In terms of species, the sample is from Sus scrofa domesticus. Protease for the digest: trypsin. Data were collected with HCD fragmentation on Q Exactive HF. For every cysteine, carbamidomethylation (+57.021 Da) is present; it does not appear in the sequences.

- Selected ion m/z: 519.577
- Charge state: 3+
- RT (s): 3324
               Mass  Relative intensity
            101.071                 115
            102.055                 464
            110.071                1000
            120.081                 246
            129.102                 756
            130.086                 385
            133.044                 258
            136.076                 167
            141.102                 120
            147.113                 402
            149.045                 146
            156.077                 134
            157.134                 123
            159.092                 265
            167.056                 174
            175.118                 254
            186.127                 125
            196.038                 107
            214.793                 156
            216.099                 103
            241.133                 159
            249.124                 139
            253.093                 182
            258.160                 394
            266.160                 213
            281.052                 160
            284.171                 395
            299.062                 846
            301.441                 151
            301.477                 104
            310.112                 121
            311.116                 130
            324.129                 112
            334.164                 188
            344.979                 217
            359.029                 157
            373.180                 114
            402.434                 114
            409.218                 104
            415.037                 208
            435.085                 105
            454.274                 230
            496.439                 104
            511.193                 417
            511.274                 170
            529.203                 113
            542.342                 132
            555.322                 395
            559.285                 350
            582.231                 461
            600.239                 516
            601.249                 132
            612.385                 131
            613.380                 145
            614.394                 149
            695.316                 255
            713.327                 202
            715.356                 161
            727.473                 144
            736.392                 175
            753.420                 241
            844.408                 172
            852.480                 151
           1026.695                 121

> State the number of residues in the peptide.
Length: 13 residues.

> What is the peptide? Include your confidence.
EFHDAIECTGIHK (secure, 99%)

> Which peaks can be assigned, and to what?
147.113: y_1, 284.171: y_2, 454.274: y_4, 555.322: y_5, 715.356: y_6, 844.408: y_7, 529.203: b_4, 600.239: b_5, 713.327: b_6, 129.102: y_1-H2O, 130.086: y_1-NH3, 266.160: y_2-H2O, 511.193: b_4-H2O, 582.231: b_5-H2O, 695.316: b_6-H2O, 102.055: a_1, 249.124: a_2, 324.129: internal HDA, 409.218: internal TGIH, 110.071: imm. H, 120.081: imm. F, 133.044: imm. C(cam)

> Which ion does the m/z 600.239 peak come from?
The ion at m/z 600.239 is b_5, corresponding to the first 5 residues (EFHDA), charge 1+.

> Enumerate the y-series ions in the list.
y1, y2, y4, y5, y6 and y7.